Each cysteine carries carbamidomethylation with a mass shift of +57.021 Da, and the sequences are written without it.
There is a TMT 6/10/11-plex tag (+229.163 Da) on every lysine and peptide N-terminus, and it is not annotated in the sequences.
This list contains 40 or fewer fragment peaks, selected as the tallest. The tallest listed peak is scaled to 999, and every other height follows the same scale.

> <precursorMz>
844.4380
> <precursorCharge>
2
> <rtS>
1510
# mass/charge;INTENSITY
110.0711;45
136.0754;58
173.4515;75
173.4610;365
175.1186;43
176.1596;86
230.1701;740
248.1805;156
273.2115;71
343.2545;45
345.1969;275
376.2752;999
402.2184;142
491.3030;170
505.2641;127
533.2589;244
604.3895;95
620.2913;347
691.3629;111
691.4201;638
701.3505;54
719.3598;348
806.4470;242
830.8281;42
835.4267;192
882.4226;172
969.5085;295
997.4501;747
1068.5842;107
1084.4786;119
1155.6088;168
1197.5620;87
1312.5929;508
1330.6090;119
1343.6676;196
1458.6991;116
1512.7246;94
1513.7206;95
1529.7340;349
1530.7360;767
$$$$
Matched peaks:
m/z 376.2752: y1+ +K
m/z 491.3030: y2+ +D
m/z 604.3895: y3+ +L
m/z 691.4201: y4+ +S
m/z 806.4470: y5+ +D
m/z 969.5085: y6+ +Y
m/z 1068.5842: y7+ +V
m/z 1155.6088: y8+ +S
m/z 1343.6676: y10+ +GM
m/z 345.1969: b1+ +D
m/z 402.2184: b2+ +G
m/z 533.2589: b3+ +M
m/z 620.2913: b4+ +S
m/z 719.3598: b5+ +V
m/z 882.4226: b6+ +Y
m/z 997.4501: b7+ +D
m/z 1084.4786: b8+ +S
m/z 1197.5620: b9+ +L
m/z 1312.5929: b10+ +D
m/z 701.3505: b5-H2O+
m/z 505.2641: a3+
m/z 691.3629: a5+
m/z 835.4267: prec-H2O++
m/z 136.0754: imm Y
m/z 230.1701: intact tag
Best match: DGMSVYDSLDK 0.99
Mods: only the fixed ones | Theoretical neutral mass: 1686.8540 Da | Precursor error: +4.4 ppm | Intensity explained: 74% | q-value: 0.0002 | Protein's organism: Homo sapiens | Residues the ladder does not order: none

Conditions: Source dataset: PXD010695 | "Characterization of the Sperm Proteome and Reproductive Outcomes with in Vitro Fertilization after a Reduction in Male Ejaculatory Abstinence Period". Material from Homo sapiens was analysed. Recorded for this sample: material: sperm from semen; clinical group: normal. Digestion protease: trypsin. Spectra were recorded on Orbitrap Fusion using HCD fragmentation.